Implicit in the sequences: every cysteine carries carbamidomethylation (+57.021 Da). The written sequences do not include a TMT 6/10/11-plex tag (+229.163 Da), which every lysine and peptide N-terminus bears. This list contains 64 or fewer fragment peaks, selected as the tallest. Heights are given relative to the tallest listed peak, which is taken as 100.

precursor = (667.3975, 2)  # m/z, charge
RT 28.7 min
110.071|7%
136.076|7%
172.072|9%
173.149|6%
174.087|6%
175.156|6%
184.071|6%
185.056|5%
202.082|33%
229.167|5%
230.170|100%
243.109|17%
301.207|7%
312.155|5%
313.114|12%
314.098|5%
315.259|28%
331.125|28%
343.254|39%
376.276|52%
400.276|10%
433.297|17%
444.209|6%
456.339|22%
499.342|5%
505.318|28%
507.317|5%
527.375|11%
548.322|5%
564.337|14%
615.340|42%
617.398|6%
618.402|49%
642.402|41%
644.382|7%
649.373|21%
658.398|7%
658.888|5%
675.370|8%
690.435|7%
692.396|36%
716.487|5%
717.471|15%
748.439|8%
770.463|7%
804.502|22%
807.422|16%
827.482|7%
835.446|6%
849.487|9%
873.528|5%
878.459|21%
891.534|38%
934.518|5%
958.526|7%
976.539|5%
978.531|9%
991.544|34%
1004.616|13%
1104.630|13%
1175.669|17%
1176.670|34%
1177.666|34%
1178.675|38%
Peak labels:
y1 376.276
y2 507.317
y3 564.337
y4 692.396
y5 807.422
y6 878.459
y7 991.544
b1 343.254
b2 456.339
b3 527.375
b4 642.402
b5 770.463
b6 827.482
b7 958.526
y4-NH3 675.370
a1 315.259
parent-H2O(2+) 658.398
parent-NH3(2+) 658.888
intact tag 230.170
Top candidate: ILADQGMK
Estimated confidence: almost certain, 99%
Elemental formula: C53[13C]8H106N12[15N]2O16S
Intensity explained: 42%
Backbone bonds with an ion: 7 of 7
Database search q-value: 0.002
Measured neutral mass: 1332.780 Da

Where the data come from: The biological source of the sample is Chryseobacterium sp. P567. Sample details: strain: WX1; material: cells; time: 24 h; medium: doxycycline degradation medium. The protease used was trypsin. Fragment spectra were generated by HCD and measured on Orbitrap Exploris 480.